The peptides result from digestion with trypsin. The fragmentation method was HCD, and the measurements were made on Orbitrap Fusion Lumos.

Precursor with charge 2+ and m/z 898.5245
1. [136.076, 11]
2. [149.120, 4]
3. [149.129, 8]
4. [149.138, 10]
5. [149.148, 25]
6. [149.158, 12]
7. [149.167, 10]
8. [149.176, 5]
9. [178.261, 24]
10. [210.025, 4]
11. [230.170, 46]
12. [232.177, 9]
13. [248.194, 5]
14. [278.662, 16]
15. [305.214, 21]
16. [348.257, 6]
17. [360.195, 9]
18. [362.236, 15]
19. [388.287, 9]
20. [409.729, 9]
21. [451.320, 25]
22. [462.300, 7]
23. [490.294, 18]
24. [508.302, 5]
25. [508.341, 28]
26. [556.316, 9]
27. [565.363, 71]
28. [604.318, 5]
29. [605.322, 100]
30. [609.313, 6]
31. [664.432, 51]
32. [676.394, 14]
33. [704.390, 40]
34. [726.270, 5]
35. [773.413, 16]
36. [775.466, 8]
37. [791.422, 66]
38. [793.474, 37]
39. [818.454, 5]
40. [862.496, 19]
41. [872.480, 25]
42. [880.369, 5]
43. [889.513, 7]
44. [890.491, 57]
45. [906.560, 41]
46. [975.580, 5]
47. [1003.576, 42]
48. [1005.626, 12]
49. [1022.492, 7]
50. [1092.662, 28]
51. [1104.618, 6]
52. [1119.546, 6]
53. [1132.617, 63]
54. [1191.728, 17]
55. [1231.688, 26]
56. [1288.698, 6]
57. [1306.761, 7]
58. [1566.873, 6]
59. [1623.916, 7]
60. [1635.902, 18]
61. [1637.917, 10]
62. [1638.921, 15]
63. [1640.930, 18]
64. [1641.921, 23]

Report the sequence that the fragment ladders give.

Precursor neutral mass is 1795.034 Da (m/z 898.5245, charge state 2+).

y series, C-terminal end first, starting from the mass of water plus a proton (19.018):
y1 451.320: +432.302 = K(+304.21)
y2 508.341: +57.021 = G
y3 565.363: +57.022 = G
y4 664.432: +99.069 = V
y5 793.474: +129.042 = E
y6 906.560: +113.086 = L/I
y7 1005.626: +99.066 = V
y8 1092.662: +87.036 = S
y9 1191.728: +99.066 = V
y10 1306.761: +115.033 = D
MH+ - last y ion: 489.28 = tentatively A + N, or G + Q, after taking off the terminal +304.21, order unknown

b ladder, read from the N-terminal end, beginning with a proton (1.007):
b1 362.236: +361.229 = G with the terminal +304.21
b2 490.294: +128.058 = Q
b3 605.322: +115.028 = D
b4 704.390: +99.068 = V
b5 791.422: +87.032 = S
b6 890.491: +99.069 = V
b7 1003.576: +113.085 = L/I
b8 1132.617: +129.041 = E
b9 1231.688: +99.071 = V
b10 1288.698: +57.010 = G
Gap between the last b ion and the whole peptide (MH+, less water): 489.33 = tentatively G + K(+304.21), order unknown

So the match is [+304.2071]-GQDVSVLEVGGK[+304.2071], and its mass works out to 1795.034 Da. These steps cannot tell L from I.

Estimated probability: 99%
Identified fragments:
451.32 → y1
508.34 → y2
565.36 → y3
664.43 → y4
793.47 → y5
906.56 → y6
1005.63 → y7
1092.66 → y8
1191.73 → y9
1306.76 → y10
362.24 → b1
490.29 → b2
605.32 → b3
704.39 → b4
791.42 → b5
890.49 → b6
1003.58 → b7
1132.62 → b8
1231.69 → b9
1288.70 → b10
775.47 → y5-H2O
773.41 → b5-H2O
872.48 → b6-H2O
462.30 → a2
676.39 → a4
862.50 → a6
975.58 → a7
1104.62 → a8
889.51 → parent-H2O^2
305.21 → tag ion
Probably mixed in: [+304.2071]-GGHYVLNGDGVLSPPGTYEAAGTR [z=3] - b3 556.32, b5 818.45, y10 1022.49, y11 1119.55